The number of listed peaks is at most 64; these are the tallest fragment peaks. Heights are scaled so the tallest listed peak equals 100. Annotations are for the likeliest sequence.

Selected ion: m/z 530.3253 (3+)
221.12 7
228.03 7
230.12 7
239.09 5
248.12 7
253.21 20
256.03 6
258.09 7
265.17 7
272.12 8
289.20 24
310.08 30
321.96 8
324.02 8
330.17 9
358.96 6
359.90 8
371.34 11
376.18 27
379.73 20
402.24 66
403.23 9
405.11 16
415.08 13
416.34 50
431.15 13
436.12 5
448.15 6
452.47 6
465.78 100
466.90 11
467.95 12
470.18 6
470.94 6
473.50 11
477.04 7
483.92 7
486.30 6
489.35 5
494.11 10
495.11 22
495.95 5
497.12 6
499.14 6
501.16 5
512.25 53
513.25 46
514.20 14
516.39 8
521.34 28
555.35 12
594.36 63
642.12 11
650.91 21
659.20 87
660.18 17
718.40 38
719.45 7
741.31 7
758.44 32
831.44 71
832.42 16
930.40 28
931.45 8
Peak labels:
| m/z | ion |
|---|---|
| 272.12 | y2-NH3 |
| 289.20 | y2 |
| 330.17 | y5^2 |
| 379.73 | y6^2 |
| 402.24 | y3 |
| 403.23 | y3 iso1 |
| 416.34 | b5^2 |
| 436.12 | y7^2 |
| 465.78 | b6^2 |
| 555.35 | b3 |
| 594.36 | b8^2 |
| 642.12 | b9-H2O^2 or y5-NH3 |
| 650.91 | b9^2 |
| 659.20 | y5 |
| 660.18 | y5 iso1 |
| 718.40 | b4 |
| 719.45 | b4 iso1 |
| 758.44 | y6 |
| 831.44 | b5 |
| 832.42 | b5 iso1 |
| 930.40 | b6 |
| 931.45 | b6 iso1 |
Best match: (tmt)-ILVYLVQEINR (confidence 99%)
PTMs: a TMT 6/10/11-plex tag on the N-terminus; Molecular formula: C71[13C]4H126N17[15N]O19; Theoretical neutral mass: 1587.9551 Da; Backbone bonds with an ion: 6 of 10; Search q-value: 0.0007

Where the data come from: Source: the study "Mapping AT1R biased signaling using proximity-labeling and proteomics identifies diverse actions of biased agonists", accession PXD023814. Source species: Homo sapiens. Sample conditions: material: cells (streptavidin-enriched proximity-labeled proteins); genotype: doxycycline-inducible AT1R-APEX overexpression; extract: biotin-streptavidin enrichment; method: TMT multiplexed labeling, Orbitrap. Protein cleavage by trypsin. Tandem mass spectra were obtained by CID. Fragments were measured at unit resolution, so match them within 0.5 m/z.